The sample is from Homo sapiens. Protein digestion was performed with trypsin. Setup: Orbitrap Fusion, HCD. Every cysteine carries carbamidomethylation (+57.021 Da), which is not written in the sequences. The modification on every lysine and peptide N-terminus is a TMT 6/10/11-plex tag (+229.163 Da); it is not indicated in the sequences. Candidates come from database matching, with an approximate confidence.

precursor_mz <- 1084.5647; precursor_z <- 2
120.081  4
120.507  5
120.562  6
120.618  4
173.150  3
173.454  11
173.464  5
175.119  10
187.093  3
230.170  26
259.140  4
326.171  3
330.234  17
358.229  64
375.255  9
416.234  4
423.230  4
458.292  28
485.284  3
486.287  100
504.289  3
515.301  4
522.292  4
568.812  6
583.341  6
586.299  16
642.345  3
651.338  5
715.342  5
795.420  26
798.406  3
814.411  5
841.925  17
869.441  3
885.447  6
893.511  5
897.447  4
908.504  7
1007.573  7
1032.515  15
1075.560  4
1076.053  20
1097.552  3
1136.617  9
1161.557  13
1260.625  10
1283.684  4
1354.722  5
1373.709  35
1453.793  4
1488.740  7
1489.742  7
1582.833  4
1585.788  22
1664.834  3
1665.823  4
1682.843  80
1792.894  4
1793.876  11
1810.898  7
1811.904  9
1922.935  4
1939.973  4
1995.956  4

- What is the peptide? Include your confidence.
  QQPPDLVEFAVEYFTR (firm, 99%)

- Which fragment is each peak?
  b2 (486.287), y14 (1682.843), b1 (358.229), y11 (1373.709), a2 (458.292), intact tag (230.170), b5 (795.420), y13 (1585.788), precursor-NH3²⁺ (1076.053), a1 (330.234), y14²⁺ (841.925), y4 (586.299), y8 (1032.515), y9 (1161.557), y15-NH3 (1793.876), y1 (175.119), y10 (1260.625), y15 13C (1811.904), b8 (1136.617), y12 13C (1489.742), b7 (1007.573), b6 (908.504), y15 (1810.898), y12 (1488.740), y7 (885.447), b3 (583.341), y5 (715.342), y6 (814.411), b10 (1354.722), internal PPDLVE (651.338), b9 (1283.684), y2-NH3 (259.140), b12 (1582.833), imm(F) (120.081), y14-NH3 (1665.823), b11 (1453.793), y15-NH3²⁺ (897.447), internal PPDLV (522.292), precursor-H2O²⁺ (1075.560), y15-H2O (1792.894), internal PDL (326.171), y14-H2O (1664.834)

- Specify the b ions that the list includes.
  b1, b2, b3, b5, b6, b7, b8, b9, b10, b11 and b12.

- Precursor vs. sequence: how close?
  m/z calculated: 1084.5649. Resulting error: -0.2 ppm.

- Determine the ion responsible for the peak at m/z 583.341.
  That peak, m/z 583.341, is b3: the first 3 residues (QQP), charge 1+.

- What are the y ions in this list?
  y1, y4, y5, y6, y7, y8, y9, y10, y11, y12, y13, y14 and y15.